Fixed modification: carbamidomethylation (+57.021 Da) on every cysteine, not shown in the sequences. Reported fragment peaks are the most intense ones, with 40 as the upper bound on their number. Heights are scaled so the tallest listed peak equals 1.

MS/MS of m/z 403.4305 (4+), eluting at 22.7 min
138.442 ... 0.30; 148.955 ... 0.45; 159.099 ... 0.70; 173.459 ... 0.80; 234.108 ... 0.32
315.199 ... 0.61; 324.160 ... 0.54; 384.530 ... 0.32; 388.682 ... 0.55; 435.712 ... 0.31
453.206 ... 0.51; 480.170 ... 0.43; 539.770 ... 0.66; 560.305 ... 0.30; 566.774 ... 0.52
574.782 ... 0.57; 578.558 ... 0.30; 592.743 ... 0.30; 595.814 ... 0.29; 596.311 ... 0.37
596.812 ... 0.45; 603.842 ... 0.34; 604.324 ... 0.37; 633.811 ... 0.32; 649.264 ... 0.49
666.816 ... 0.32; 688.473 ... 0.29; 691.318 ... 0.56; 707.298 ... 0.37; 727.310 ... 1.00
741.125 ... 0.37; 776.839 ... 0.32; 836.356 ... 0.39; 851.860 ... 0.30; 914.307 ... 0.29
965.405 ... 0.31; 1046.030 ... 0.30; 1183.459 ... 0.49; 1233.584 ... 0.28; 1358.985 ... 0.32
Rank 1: DM(+15.99)AEAREEAM(+15.99)NRR - 0.99
Formula: C60H103N23O25S2
Calculated mass: 1609.6937 Da
Precursor error: -0.5 ppm
Share of listed intensity explained: 40%
Protein: 26S proteasome non-ATPase regulatory subunit 9 (Psmd9, Q9CR00)
Protein positions: 111-123
Residues whose order the peaks leave open: D1-M2, A3-E4, A5-R6, A9-M10
Fragment matches: 727.310: c12^2 | 159.099: z1 | 315.199: z2 | 388.682: z6^2 | 324.160: z5^2 | 566.774: z9^2 | 453.206: z7^2 | 1183.459: c10 | 649.264: c11^2 | 480.170: c4 | 836.356: c7 | 666.816: z11^2 | 965.405: c8

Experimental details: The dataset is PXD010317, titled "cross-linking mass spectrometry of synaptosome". The material is from Mus musculus. Recorded for this sample: run type: fraction series; strain: C57BL/6; material: hippocampus; extract: synaptosome fraction; treatment: DSSO cross-linking; fraction: SCX fraction 19. Protease: trypsin. Note that the data were acquired on LTQ Orbitrap Elite with ETD fragmentation.